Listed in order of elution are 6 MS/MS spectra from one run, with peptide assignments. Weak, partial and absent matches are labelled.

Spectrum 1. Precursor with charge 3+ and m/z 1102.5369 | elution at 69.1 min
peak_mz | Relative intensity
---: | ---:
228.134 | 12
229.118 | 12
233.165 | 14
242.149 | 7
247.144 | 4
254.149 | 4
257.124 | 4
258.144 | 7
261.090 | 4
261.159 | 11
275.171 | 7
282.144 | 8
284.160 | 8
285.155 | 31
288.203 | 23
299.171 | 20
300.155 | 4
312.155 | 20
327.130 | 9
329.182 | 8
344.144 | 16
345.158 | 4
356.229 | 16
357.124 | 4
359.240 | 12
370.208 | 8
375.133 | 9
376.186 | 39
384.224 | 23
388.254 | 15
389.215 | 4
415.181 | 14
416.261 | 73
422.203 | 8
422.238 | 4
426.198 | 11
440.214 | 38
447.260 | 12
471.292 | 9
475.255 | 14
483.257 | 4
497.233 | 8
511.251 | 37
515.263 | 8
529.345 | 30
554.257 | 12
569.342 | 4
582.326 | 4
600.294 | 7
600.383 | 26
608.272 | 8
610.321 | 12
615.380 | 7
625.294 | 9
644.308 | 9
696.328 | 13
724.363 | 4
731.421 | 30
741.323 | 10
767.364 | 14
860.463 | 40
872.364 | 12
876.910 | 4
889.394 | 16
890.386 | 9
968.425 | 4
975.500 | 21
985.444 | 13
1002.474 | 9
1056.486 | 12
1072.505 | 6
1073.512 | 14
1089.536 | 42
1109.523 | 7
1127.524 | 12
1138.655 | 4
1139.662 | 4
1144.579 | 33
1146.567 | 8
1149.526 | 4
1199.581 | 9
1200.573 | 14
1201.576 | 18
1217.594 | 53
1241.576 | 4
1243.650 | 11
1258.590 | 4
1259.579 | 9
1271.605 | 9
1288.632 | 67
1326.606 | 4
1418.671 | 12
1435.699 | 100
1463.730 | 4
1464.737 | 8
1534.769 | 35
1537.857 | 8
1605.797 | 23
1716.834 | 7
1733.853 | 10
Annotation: 288.203 is y2 +LR | 359.240 is y3 +A | 416.261 is y4 +G | 529.345 is y5 +L | 600.383 is y6 +A | 731.421 is y7 +M | 860.463 is y8 +E | 975.500 is y9 +D | 1089.536 is y10 +N | 1217.594 is y11 +Q | 1288.632 is y12 +A | 1435.699 is y13 +F | 1534.769 is y14 +V | 1605.797 is y15 +A | 1733.853 is y16 +Q | 285.155 is b3 +GLN | 384.224 is b4 +V | 515.263 is b5 +M | 644.308 is b6 +E | 889.394 is b8 +NM | 1002.474 is b9 +L | 1073.512 is b10 +A | 1258.590 is b12 +AN | 1072.505 is y10-NH3 | 1199.581 is y11-H2O | 1200.573 is y11-NH3 | 600.294 is y11-H2O^2+ | 1271.605 is y12-NH3 | 1418.671 is y13-NH3 | 1716.834 is y16-NH3 | 741.323 is b7-NH3 | 872.364 is b8-NH3 | 985.444 is b9-NH3 | 1056.486 is b10-NH3 | 1127.524 is b11-NH3 | 356.229 is a4 | 228.134 is internal LN | 242.149 is internal ALG | 247.144 is internal VF | 257.124 is internal AAN | 261.090 is internal ME | 299.171 is internal VQA | 312.155 is internal PDV | 327.130 is internal NPD | 345.158 is internal NVM | 357.124 is internal MEN-H2O | 370.208 is internal LAAN | 375.133 is internal MEN | 389.215 is internal AVFA | 426.198 is internal NPDV | 440.214 is internal PDVQ | 511.251 is internal PDVQA | 610.321 is internal PDVQAV | 1201.576 is y11-NH3 13C
Likeliest peptide: GLNVMENMLAANPDVQAVFAQNDEMALGALR selected as M+3 (confidence 60%); or GLNVMENMLAAN(+0.98)PDVQAVFAQNDEMALGALR selected as M+2 (confidence 35%)
Source protein: Autoinducer 2-binding periplasmic protein LuxP (rbsB, B6EKG9)
Residues: 192-222
Taxon: Aliivibrio salmonicida

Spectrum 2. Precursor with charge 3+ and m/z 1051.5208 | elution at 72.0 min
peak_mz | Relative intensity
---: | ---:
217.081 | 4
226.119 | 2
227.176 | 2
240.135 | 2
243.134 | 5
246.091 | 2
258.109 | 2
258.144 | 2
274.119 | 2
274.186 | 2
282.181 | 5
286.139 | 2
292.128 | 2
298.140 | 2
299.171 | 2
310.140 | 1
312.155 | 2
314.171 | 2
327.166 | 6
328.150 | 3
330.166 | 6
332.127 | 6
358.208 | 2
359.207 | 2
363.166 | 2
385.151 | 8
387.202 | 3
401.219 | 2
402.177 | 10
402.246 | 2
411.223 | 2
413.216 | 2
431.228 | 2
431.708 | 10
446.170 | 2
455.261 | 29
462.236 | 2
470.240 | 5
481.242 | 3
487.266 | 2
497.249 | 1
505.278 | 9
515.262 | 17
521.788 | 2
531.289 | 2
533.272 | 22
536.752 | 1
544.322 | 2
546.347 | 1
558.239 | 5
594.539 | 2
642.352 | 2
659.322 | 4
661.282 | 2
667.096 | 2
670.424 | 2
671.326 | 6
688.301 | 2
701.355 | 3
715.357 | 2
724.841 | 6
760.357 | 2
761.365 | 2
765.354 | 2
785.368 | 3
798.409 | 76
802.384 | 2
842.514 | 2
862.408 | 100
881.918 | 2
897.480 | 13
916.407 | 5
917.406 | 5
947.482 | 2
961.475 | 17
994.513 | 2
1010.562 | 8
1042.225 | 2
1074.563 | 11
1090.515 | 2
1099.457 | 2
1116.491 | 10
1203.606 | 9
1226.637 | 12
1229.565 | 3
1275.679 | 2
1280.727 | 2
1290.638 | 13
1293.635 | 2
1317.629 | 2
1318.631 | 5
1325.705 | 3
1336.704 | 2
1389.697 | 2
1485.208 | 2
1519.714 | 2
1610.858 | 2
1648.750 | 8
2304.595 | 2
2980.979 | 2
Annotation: 274.186 is y2 +VR | 402.246 is y3 +Q | 531.289 is y4 +E | 765.354 is y6 +SM(+15.99) | 862.408 is y7 +P | 431.708 is y7^2+ | 481.242 is y8^2+ +V | 1074.563 is y9 +L | 1290.638 is y11 +SE | 1389.697 is y12 +V | 258.144 is b3 +GLS | 462.236 is b5 +FG | 533.272 is b6 +A | 1090.515 is b11 | 1317.629 is b13 +IN | 1519.714 is b15 +MA | 1648.750 is b16 +E | 701.355 is y6-CH4SO | 798.409 is y7-CH4SO | 897.480 is y8-CH4SO | 1010.562 is y9-CH4SO | 1226.637 is y11-CH4SO | 1325.705 is y12-CH4SO | 240.135 is b3-H2O | 387.202 is b4-H2O | 515.262 is b6-H2O | 505.278 is a6 | 226.119 is internal GAP | 274.119 is internal SFG-H2O | 292.128 is internal SFG | 310.140 is internal PTE-H2O | 312.155 is internal SEL-H2O | 314.171 is internal AEL | 327.166 is internal GAPT | 328.150 is internal PTE | 330.166 is internal SEL | 332.127 is internal MAE | 363.166 is internal SFGA | 446.170 is internal NMAE | 558.239 is internal PTETE | 671.326 is internal PTETEI | 688.301 is internal PSM(+15.99)EQV | 1318.631 is b13 13C
Likeliest peptide: GLSFGAPTETEINMAELVSELVPSM(+15.99)EQVR selected as M+2 (confidence 99%)
Cleavages seen: 16 of 28
Source protein: Glutamate-1-semialdehyde 2,1-aminomutase (hemL, B6EL04)
Residues: 82-110
Taxon: Aliivibrio salmonicida
Residues the ladder does not order: G1-S3, F4-G5, P7-E11, I12-N13, M14-A15, S19-E20, S24-M25, V28-R29

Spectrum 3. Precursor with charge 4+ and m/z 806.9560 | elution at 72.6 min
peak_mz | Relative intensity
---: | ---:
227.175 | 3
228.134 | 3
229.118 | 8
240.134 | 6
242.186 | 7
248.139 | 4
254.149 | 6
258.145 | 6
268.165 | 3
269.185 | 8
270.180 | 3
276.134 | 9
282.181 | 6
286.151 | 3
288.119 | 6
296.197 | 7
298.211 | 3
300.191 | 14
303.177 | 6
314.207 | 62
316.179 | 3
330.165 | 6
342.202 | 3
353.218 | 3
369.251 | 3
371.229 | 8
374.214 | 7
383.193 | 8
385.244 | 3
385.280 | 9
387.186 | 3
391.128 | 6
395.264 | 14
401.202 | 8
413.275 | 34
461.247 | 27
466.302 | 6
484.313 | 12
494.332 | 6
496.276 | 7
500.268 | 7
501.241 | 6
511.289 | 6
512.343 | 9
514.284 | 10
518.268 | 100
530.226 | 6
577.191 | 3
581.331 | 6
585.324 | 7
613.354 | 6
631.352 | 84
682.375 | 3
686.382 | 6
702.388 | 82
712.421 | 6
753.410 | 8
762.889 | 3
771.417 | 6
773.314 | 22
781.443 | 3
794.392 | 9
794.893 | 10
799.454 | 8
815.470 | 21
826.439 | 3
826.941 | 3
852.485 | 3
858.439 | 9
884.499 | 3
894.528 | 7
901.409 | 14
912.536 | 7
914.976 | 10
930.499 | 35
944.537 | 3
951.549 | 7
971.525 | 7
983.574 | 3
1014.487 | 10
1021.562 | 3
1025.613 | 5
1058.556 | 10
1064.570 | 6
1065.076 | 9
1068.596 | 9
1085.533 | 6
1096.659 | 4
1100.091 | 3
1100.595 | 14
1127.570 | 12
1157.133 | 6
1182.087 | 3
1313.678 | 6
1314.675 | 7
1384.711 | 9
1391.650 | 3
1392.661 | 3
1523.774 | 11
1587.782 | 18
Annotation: 303.177 is y2 +QR | 374.214 is y3 +A | 461.247 is y4 +S | 518.268 is y5 +G | 631.352 is y6 +I | 316.179 is y6^2+ | 702.388 is y7 +A | 815.470 is y8 +I | 930.499 is y9 +D | 1058.556 is y11 +GA | 1391.650 is y14 +GEM(+15.99) | 1587.782 is y16 +PV | 794.392 is y16^2+ | 858.439 is y17^2+ +K | 914.976 is y18^2+ +L | 971.525 is y19^2+ +L | 1064.570 is y21^2+ +SV | 1100.091 is y22^2+ +A | 314.207 is b3 +TLV | 413.275 is b4 +V | 512.343 is b5 +V | 799.454 is b8 +ATD | 912.536 is b9 +L | 1025.613 is b10 +L | 1096.659 is b11 +A | 286.151 is y2-NH3 | 501.241 is y5-NH3 | 1523.774 is y16-CH4SO | 826.439 is y17-CH4SO^2+ | 296.197 is b3-H2O | 395.264 is b4-H2O | 494.332 is b5-H2O | 781.443 is b8-H2O | 894.528 is b9-H2O | 385.280 is a4 | 227.175 is internal LL | 229.118 is internal DL | 240.134 is internal ASV-H2O | 242.186 is internal LK | 254.149 is internal PVG | 258.145 is internal ASV | 270.180 is internal VVA | 282.181 is internal SVL-H2O | 288.119 is internal ATD | 298.211 is internal VVV | 300.191 is internal SVL | 330.165 is internal TDL | 342.202 is internal DLL | 369.251 is internal VVVA | 371.229 is internal VVAT | 383.193 is internal PVGE | 385.244 is internal LLAS | 387.186 is internal VATD | 391.128 is internal GEM(+15.99)G | 401.202 is internal ATDL | 530.226 is internal PVGEM(+15.99) | 794.893 is y16^2+ 13C | 826.941 is y17-CH4SO^2+ 13C | 1065.076 is y21^2+ 13C | 1100.595 is y22^2+ 13C | 1392.661 is y14 13C
Likeliest peptide: TLVVVATDLLASVLLKPVGEM(+15.99)GADIAIGSAQR selected as M+1 (confidence 99%)
Cleavages seen: 21 of 31
Source protein: Glycine dehydrogenase (decarboxylating) (gcvP, B6ES35)
Residues: 239-270
Taxon: Aliivibrio salmonicida
Residues the ladder does not order: T1-V3, A6-D8, S12-V13, P17-V18, G19-M21, G22-A23, Q31-R32

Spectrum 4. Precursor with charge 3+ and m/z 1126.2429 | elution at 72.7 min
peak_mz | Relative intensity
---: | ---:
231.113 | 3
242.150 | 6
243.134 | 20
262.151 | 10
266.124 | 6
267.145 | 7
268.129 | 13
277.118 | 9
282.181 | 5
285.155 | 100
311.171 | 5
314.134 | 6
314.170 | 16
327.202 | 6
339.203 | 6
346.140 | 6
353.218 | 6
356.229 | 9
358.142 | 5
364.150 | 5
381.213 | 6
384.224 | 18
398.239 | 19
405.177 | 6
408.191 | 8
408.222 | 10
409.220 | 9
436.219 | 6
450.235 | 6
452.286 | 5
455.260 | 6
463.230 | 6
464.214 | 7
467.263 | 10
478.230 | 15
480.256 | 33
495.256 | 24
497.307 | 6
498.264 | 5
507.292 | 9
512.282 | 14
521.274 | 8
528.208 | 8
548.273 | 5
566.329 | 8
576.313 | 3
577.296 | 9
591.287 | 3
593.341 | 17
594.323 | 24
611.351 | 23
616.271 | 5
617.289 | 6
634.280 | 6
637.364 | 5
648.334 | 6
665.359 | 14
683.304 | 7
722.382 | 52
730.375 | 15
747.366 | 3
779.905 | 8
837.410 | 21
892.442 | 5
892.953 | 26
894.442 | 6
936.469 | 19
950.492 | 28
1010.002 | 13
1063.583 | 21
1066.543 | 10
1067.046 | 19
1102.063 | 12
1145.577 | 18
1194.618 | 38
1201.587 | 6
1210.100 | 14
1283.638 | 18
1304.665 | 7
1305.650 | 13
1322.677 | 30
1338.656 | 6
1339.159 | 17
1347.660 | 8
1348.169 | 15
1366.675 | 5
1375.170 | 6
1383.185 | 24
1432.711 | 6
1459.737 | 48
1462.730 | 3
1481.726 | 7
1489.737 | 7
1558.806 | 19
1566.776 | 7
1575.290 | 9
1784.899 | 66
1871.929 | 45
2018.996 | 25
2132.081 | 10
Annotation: 262.151 is y2 +SR | 409.220 is y3 +F | 480.256 is y4 +A | 593.341 is y5 +I | 722.382 is y6 +E | 837.410 is y7 +D | 950.492 is y8 +L | 1063.583 is y9 +L | 1194.618 is y10 +M | 1322.677 is y11 +Q | 1459.737 is y12 +H | 730.375 is y12^2+ | 1558.806 is y13 +V | 779.905 is y13^2+ | 1784.899 is y15 +PE | 892.953 is y15^2+ | 1871.929 is y16 +S | 936.469 is y16^2+ | 2018.996 is y17 +F | 1010.002 is y17^2+ | 2132.081 is y18 +L | 1066.543 is y18^2+ | 1102.063 is y19^2+ +A | 1145.577 is y20^2+ +S | 1210.100 is y21^2+ +E | 1283.638 is y22^2+ +F | 1347.660 is y23^2+ +Q | 1383.185 is y24^2+ +A | 1432.711 is y25^2+ +V | 1489.737 is y26^2+ +N | 285.155 is b3 +NIG | 398.239 is b4 +L | 512.282 is b5 +N | 611.351 is b6 +V | 463.230 is y4-NH3 | 576.313 is y5-NH3 | 1304.665 is y11-H2O | 1305.650 is y11-NH3 | 1201.587 is y21-NH3^2+ | 1338.656 is y23-H2O^2+ | 1339.159 is y23-NH3^2+ | 267.145 is b3-H2O | 268.129 is b3-NH3 | 381.213 is b4-NH3 | 495.256 is b5-NH3 | 594.323 is b6-NH3 | 665.359 is b7-NH3 | 243.134 is internal EI | 266.124 is internal HQ | 277.118 is internal FE | 314.134 is internal SPE | 314.170 is internal EIA | 327.202 is internal LNV | 346.140 is internal FES-H2O | 364.150 is internal FES | 384.224 is internal GLNV | 405.177 is internal QFE | 591.287 is internal PEVHQ | 1067.046 is y18^2+ 13C | 1348.169 is y23^2+ 13C
Likeliest peptide: NIGLNVAQFESALFSPEVHQMLLDEIAFSR selected as M+1 (confidence 99%)
Cleavages seen: 25 of 29
Source protein: DSBA-like thioredoxin domain-containing protein (VSAL_II0075, B6EQ61)
Residues: 137-166
Taxon: Aliivibrio salmonicida
Residues the ladder does not order: N1-G3, P16-E17, S29-R30

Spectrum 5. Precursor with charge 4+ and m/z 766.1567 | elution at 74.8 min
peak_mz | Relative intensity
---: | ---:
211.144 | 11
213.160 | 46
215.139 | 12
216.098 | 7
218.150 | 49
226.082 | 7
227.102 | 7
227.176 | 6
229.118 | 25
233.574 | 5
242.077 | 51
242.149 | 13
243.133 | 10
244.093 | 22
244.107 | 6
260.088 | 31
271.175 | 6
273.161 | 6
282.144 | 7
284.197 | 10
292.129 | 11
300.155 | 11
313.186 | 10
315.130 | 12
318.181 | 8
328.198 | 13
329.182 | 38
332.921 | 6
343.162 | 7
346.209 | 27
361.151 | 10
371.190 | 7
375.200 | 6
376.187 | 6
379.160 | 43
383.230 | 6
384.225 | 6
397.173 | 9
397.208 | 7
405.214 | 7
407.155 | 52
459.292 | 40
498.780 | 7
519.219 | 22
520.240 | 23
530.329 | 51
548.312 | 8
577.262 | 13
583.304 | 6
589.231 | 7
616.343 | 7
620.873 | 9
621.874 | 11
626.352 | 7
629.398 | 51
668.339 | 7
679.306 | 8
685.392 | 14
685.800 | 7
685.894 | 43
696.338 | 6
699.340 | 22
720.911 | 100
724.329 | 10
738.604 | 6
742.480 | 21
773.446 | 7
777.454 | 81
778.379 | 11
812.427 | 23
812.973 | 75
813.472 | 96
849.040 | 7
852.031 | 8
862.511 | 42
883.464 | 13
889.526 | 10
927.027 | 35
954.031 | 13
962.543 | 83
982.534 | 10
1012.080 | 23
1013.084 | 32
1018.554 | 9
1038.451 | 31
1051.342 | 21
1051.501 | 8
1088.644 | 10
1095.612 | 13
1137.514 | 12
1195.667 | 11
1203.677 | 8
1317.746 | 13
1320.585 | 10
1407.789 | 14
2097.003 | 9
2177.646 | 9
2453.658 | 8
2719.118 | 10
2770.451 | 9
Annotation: 218.150 is y2 +AK | 346.209 is y3 +Q | 459.292 is y4 +L | 530.329 is y5 +A | 629.398 is y6 +V | 742.480 is y7 +I | 620.873 is y11^2+ | 685.392 is y12^2+ +E | 720.911 is y13^2+ +A | 777.454 is y14^2+ +L | 812.973 is y15^2+ +A | 862.511 is y16^2+ +V | 927.027 is y17^2+ +E | 962.543 is y18^2+ +A | 1012.080 is y19^2+ +V | 982.534 is y28^3+ | 260.088 is b3 +DSG | 407.155 is b4 +F | 520.240 is b5 +L | 577.262 is b6 +G | 724.329 is b7 +F | 1038.451 is b10 +ANE | 1137.514 is b11 +V | 328.198 is y3-H2O | 329.182 is y3-NH3 | 954.031 is y18-NH3^2+ | 242.077 is b3-H2O | 1320.585 is b13-NH3 | 379.160 is a4 | 696.338 is a7 | 213.160 is internal IV | 216.098 is internal NE-CO | 226.082 is internal NE-H2O | 229.118 is internal EV | 242.149 is internal LQ | 244.093 is internal NE | 282.144 is internal EVA-H2O | 284.197 is internal VAL | 292.129 is internal SGF | 300.155 is internal EVA | 313.186 is internal ALQ | 315.130 is internal ANE | 318.181 is internal GFL | 343.162 is internal NEV | 371.190 is internal AEVA | 375.200 is internal GFLG | 384.225 is internal ALQA | 405.214 is internal SGFL | 685.894 is y12^2+ 13C | 813.472 is y15^2+ 13C
Likeliest peptide: DSGFLGFANEVAEVALAERLNDIVALQAK selected as M+1 (confidence 99%)
Cleavages seen: 21 of 28
Source protein: Elongation factor Ts (tsf, B6EK56)
Residues: 86-114
Taxon: Aliivibrio salmonicida
Residues the ladder does not order: S2-G3, A8-E10, R19-D22, A28-K29

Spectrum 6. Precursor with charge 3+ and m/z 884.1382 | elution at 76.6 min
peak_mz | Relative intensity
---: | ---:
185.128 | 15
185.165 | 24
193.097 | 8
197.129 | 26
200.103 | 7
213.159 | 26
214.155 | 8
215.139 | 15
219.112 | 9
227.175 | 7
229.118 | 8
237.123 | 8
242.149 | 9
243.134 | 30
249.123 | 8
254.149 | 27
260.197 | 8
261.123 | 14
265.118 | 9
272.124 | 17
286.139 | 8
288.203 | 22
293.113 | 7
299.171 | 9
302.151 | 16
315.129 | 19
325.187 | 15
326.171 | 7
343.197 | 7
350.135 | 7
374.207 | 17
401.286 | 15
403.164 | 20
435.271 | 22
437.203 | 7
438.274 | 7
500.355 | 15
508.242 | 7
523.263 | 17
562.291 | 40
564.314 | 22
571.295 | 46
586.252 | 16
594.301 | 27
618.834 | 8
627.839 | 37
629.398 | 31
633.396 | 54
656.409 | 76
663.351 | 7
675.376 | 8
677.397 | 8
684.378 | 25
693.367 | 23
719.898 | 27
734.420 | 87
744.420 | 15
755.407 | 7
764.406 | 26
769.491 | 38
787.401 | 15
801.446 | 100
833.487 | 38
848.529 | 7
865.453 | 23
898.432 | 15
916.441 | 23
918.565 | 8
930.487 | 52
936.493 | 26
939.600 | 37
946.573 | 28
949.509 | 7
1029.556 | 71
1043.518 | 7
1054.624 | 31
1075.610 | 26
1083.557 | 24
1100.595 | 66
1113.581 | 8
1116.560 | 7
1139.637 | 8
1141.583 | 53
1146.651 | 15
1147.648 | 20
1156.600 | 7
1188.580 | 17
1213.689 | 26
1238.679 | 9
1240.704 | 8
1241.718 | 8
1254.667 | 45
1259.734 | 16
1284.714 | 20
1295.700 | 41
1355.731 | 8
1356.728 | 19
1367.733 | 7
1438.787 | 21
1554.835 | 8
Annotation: 288.203 is y2 +IR | 435.271 is y3 +F | 564.314 is y4 +E | 677.397 is y5 +L | 734.420 is y6 +G | 833.487 is y7 +V | 946.573 is y8 +L | 1075.610 is y9 +E | 1238.679 is y10 +Y | 1295.700 is y11 +G | 242.149 is b2 +QL | 343.197 is b3 +T | 916.441 is b8 | 325.187 is b3-H2O | 326.171 is b3-NH3 | 586.252 is b5-NH3 | 898.432 is b8-H2O | 214.155 is a2
Likeliest peptide: QLTEMLEAPVGALGYELVGLEFIR selected as M+2 (confidence 99%)
Cleavages seen: 13 of 23
Source protein: Ribosome maturation factor RimP (rimP, B6ENE0)
Residues: 7-30
Taxon: Aliivibrio salmonicida
Residues the ladder does not order: Q1-L2, E4-A8, P9-L13, I23-R24

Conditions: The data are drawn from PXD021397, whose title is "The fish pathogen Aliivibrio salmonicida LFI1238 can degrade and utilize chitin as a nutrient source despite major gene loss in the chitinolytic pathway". Organism: Aliivibrio salmonicida LFI1238. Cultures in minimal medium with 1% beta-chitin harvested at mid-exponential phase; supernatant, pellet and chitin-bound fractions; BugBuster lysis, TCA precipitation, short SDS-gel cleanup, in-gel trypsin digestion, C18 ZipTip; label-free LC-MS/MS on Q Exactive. Sample conditions: strain: LFI1238; medium: minimal medium with 1% beta-chitin as sole carbon source; time: mid-exponential phase. Proteolysis was carried out with trypsin. Peptides were fragmented with HCD and the spectra were recorded on Q Exactive.